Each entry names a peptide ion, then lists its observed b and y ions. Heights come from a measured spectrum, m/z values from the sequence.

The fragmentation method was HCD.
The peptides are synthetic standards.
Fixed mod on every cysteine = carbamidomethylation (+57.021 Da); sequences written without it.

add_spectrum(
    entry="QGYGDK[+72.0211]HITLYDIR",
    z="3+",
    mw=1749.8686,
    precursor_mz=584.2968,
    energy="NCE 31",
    msms=[
    (175.119, 12, "y1"),
    (186.087, 6, "b2"),
    (283.650, 1, "y4++"),
    (288.203, 100, "y2"),
    (340.192, 1, "y5++"),
    (349.151, 3, "b3"),
    (403.230, 8, "y3"),
    (429.691, 1, "b7++"),
    (515.788, 5, "y8++"),
    (521.199, 1, "b5"),
    (536.757, 1, "b9++"),
    (566.293, 20, "y4"),
    (615.846, 7, "y9++"),
    (673.359, 5, "y10++"),
    (679.377, 17, "y5"),
    (701.870, 25, "y11++"),
    (721.315, 2, "b6"),
    (780.425, 41, "y6"),
    (783.402, 7, "y12++"),
    (811.912, 7, "y13++"),
    (858.374, 1, "b7"),
    (893.509, 18, "y7"),
    (1030.568, 4, "y8")
]
)

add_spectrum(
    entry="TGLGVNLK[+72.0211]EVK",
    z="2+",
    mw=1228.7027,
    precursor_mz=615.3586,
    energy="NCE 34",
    msms=[
    (147.113, 28, "y1"),
    (159.076, 2, "b2"),
    (246.181, 1, "y2"),
    (272.160, 2, "b3"),
    (329.182, 2, "b4"),
    (375.224, 6, "y3"),
    (428.250, 45, "b5"),
    (542.293, 5, "b6"),
    (542.306, 5, "b10++"),
    (688.424, 32, "y5"),
    (802.467, 100, "y6"),
    (855.493, 1, "b8")
]
)

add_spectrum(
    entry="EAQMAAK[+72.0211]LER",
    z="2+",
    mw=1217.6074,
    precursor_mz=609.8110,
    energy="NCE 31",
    msms=[
    (175.119, 69, "y1"),
    (201.087, 73, "b2"),
    (304.162, 22, "y2"),
    (329.146, 1, "b3"),
    (344.703, 6, "y5++"),
    (380.222, 12, "y6++"),
    (417.246, 30, "y3"),
    (445.742, 1, "y7++"),
    (522.755, 1, "b9++"),
    (531.223, 1, "b5"),
    (602.260, 3, "b6"),
    (617.362, 60, "y4"),
    (688.399, 84, "y5"),
    (759.436, 100, "y6"),
    (802.376, 1, "b7"),
    (890.476, 58, "y7"),
    (1018.535, 1, "y8")
]
)

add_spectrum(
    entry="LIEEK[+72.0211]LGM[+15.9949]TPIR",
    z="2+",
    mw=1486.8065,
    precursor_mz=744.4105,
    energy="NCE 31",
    msms=[
    (175.119, 64, "y1"),
    (227.175, 56, "b2"),
    (288.203, 3, "y2"),
    (356.218, 28, "b3"),
    (385.256, 25, "y3"),
    (428.245, 3, "b7++"),
    (485.261, 9, "b4"),
    (486.303, 15, "y4"),
    (502.284, 21, "y8++"),
    (633.339, 3, "y5"),
    (685.377, 9, "b5"),
    (687.869, 12, "y11++"),
    (690.360, 100, "y6"),
    (803.444, 68, "y7"),
    (855.482, 4, "b7"),
    (1003.560, 29, "y8"),
    (1103.565, 3, "b9"),
    (1132.603, 26, "y9"),
    (1200.618, 1, "b10"),
    (1261.646, 28, "y10")
]
)

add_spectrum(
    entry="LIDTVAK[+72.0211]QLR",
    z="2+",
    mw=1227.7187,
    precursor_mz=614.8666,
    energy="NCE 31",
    msms=[
    (175.119, 36, "y1"),
    (227.175, 38, "b2"),
    (288.203, 7, "y2"),
    (342.202, 14, "b3"),
    (344.211, 1, "y5++"),
    (393.745, 3, "y6++"),
    (416.262, 9, "y3"),
    (443.250, 5, "b4"),
    (471.269, 1, "b8++"),
    (542.318, 1, "b5"),
    (616.378, 78, "y4"),
    (687.415, 79, "y5"),
    (786.483, 29, "y6"),
    (813.472, 1, "b7"),
    (887.531, 27, "y7"),
    (1002.558, 100, "y8"),
    (1115.642, 6, "y9")
]
)